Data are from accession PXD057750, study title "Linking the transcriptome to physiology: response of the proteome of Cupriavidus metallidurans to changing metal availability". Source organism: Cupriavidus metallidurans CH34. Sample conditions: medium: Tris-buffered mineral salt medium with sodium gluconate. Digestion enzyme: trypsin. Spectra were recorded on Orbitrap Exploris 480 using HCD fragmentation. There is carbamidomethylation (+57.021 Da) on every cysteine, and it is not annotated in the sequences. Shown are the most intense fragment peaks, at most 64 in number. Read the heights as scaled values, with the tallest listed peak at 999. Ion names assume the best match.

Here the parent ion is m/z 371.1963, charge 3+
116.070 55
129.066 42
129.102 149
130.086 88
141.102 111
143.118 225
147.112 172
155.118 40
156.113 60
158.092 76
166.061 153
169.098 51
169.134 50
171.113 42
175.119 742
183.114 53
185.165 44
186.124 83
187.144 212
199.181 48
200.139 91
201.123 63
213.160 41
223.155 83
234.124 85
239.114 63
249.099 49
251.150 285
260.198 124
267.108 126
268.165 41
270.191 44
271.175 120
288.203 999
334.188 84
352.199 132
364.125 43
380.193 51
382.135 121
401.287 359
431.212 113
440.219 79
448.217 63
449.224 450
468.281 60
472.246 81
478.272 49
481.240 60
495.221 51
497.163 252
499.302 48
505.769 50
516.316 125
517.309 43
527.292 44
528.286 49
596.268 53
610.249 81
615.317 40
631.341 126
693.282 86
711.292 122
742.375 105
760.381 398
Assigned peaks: {"175.119": "y1 +R", "288.203": "y2 +I", "401.287": "y3 +L", "516.316": "y4 +D", "631.341": "y5 +D", "760.381": "y6 +E", "449.224": "y7^2 +H", "505.769": "y8^2 +L", "352.199": "b3 +TLH", "481.240": "b4 +E", "596.268": "b5 +D", "711.292": "b6 +D", "158.092": "y1-NH3", "270.191": "y2-H2O", "271.175": "y2-NH3", "742.375": "y6-H2O", "440.219": "y7-H2O^2", "334.188": "b3-H2O", "693.282": "b6-H2O", "187.144": "a2", "223.155": "int(LH-CO)", "239.114": "int(HE-CO)", "249.099": "int(HE-H2O)", "251.150": "int(LH)", "267.108": "int(HE)", "364.125": "int(HED-H2O)", "380.193": "int(LHE)", "382.135": "int(HED)", "495.221": "int(LHED)", "497.163": "int(HEDD)"}
Peptide: TLHEDDLIR - 99%
Modifications: none
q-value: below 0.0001
Protein: Response regulator, OmpR-family (Rmet_4162, Q1LFP7)
Location: 124-132
Organism: Cupriavidus metallidurans
Neutral mass: 1110.567 Da
Residues the ladder does not order: none